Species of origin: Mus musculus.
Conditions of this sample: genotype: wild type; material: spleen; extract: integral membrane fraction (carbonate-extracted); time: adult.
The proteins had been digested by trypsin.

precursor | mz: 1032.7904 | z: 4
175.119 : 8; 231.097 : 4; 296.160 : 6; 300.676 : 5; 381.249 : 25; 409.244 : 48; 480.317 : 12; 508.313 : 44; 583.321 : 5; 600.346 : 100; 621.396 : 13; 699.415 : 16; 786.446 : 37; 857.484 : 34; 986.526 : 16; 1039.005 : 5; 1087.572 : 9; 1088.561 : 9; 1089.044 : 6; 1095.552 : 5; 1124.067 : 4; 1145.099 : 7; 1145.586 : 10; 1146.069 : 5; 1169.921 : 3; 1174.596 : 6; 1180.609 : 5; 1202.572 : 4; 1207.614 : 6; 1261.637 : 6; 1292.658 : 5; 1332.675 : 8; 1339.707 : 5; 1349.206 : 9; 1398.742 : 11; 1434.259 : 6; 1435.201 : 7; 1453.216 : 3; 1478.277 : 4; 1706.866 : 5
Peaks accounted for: 175.119 is y1, 600.346 is y5, 300.676 is y5^2, 699.415 is y6, 786.446 is y7, 857.484 is y8, 986.526 is y9, 1087.572 is y10, 1174.596 is y11, 1261.637 is y12, 1332.675 is y13, 1169.921 is y33^3, 1207.614 is y34^3, 296.160 is b3, 409.244 is b4, 508.313 is b5, 621.396 is b6, 1339.707 is b12, 1292.658 is b24^2, 1349.206 is b25^2, 1398.742 is b26^2, 1434.259 is b27^2, 583.321 is y5-17, 1706.866 is b33-17^2, 381.249 is a4, 480.317 is a5, 231.097 is int(TE)
Leading candidate: [-17.0265]-QLALVLC[+57.0215]TVDSRPPAQLTLSHGDQLVASSTEASVPNTLR
Match probability: 90%
PTMs: cyclisation to pyroglutamate on the N-terminus and carbamidomethylation on C7; Elemental formula: C177H295N51O60S; Calculated monoisotopic mass: 4127.1321 Da; Precursor mass error: +0.1 ppm; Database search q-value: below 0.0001; Organism: Mus musculus; Precursor neutral mass: 4127.132 Da